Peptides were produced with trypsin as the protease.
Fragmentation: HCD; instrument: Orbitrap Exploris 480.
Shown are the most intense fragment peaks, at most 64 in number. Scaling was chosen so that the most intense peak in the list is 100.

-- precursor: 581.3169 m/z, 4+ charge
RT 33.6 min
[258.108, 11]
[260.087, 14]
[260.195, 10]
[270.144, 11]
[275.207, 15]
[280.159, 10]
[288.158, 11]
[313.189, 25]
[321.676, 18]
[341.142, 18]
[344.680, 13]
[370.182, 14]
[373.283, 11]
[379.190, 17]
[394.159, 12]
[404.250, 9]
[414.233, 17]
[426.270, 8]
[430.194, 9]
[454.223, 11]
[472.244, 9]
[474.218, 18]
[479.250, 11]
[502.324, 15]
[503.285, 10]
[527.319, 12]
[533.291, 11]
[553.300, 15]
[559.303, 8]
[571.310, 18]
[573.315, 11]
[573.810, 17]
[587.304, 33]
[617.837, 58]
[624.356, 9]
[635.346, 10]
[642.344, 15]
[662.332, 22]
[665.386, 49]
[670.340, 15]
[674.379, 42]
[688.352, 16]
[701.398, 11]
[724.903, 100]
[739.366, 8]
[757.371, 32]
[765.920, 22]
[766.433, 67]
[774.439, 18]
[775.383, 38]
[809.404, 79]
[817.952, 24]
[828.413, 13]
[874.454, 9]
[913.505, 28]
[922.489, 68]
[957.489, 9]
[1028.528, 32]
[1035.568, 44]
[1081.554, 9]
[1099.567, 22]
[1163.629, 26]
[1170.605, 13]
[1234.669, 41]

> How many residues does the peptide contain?
Peptide length = 20 residues.

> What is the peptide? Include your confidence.
TKEDLTSVTLAQIIFEEEKK, probability 99%

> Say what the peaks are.
724.903 = y12^2+, 809.404 = y6, 922.489 = y7, 617.837 = y10^2+, 1035.568 = y8, 674.379 = y11^2+, 1234.669 = y10, 775.383 = b7, 587.304 = b5, 757.371 = b7-H2O, 1163.629 = y9, 313.189 = int LAQ, 817.952 = y14^2+, 765.920 = y13-NH3^2+, 662.332 = y5, 774.439 = y13^2+, 571.310 = b11-H2O^2+, 474.218 = b4, 379.190 = b7-H2O^2+, 414.233 = int TLAQ, 573.810 = y9-NH3^2+, 688.352 = b6, 670.340 = b6-H2O, 275.207 = y2, 344.680 = b6^2+, 479.250 = b9-H2O^2+, 533.291 = y4, 573.315 = y9-H2O^2+, 503.285 = int IIFE, 874.454 = b8, 404.250 = y3, 957.489 = b9-H2O, 426.270 = int LAQI
Likely also present: VIDGSVAADFTYEIIK/3 at m/z 580.97, with 260.195 = y2, 373.283 = y3, 502.324 = y4, 642.344 = b7, 665.386 = y5, 766.433 = y6, 828.413 = b9, 913.505 = y7, 1028.528 = y8, 1099.567 = y9, 1170.605 = y10